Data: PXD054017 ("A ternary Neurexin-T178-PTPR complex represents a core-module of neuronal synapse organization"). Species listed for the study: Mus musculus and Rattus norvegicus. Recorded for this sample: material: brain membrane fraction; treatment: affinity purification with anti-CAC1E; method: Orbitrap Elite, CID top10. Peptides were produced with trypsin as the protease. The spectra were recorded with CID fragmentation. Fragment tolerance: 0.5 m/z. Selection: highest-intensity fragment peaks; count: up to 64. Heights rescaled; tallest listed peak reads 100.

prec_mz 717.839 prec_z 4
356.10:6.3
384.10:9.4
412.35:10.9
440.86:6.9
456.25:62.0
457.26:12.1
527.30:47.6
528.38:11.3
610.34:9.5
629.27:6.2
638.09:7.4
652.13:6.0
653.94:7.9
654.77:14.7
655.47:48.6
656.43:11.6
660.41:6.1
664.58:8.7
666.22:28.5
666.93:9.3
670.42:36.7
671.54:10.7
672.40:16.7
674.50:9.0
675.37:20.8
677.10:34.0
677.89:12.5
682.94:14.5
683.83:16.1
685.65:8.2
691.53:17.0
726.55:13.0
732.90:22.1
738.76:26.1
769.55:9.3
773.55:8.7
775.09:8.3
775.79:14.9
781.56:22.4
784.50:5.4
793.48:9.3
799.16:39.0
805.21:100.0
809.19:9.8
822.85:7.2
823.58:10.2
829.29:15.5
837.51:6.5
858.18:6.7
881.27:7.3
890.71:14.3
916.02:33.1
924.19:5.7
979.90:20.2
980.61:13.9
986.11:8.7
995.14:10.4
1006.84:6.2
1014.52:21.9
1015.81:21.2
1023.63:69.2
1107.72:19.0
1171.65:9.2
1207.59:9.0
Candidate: not identified